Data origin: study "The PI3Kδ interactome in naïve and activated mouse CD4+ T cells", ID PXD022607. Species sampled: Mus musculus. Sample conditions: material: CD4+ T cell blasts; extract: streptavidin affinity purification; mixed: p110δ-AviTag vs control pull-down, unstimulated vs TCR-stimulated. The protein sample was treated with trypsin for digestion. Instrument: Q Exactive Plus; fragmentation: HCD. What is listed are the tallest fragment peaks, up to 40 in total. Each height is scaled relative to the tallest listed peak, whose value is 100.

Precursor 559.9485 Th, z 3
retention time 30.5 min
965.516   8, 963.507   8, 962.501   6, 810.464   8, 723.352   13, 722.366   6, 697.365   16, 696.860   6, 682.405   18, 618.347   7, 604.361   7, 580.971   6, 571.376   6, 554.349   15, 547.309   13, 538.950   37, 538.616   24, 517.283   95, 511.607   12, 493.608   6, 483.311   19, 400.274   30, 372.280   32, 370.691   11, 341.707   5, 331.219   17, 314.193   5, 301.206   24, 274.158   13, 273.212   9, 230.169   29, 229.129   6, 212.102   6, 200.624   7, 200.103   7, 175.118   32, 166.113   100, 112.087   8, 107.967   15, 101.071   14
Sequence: (+229.16)-AVM(+15.99)AQQPNM(+15.99)DRR
Assignment confidence: 99%
Modifications: a TMT 6/10/11-plex tag on the N-terminus, oxidation on M3 and oxidation on M9
Elemental formula: C64[13C]4H117N22[15N]O22S2
Precursor error: -3.1 ppm
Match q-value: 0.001
From protein: Nonsense-mediated mRNA decay factor SMG7 (Smg7, Q5RJH6)
Location: 833-844
Residues whose order the peaks leave open: Q5-D10
Fragment annotation: 101.071 -> imm(Q); 112.087 -> imm(R-NH3); 166.113 -> y2(2+); 175.118 -> y1; 230.169 -> cleaved tag; 273.212 -> a1; 301.206 -> b1; 314.193 -> y2-NH3; 331.219 -> y2; 372.280 -> a2; 400.274 -> b2; 483.311 -> b3-CH4SO; 538.616 -> precursor-CH4SO(3+); 538.950 -> precursor-CH4SO(3+)+i; 547.309 -> b3; 554.349 -> b4-CH4SO; 618.347 -> b4; 682.405 -> b5-CH4SO; 810.464 -> b6-CH4SO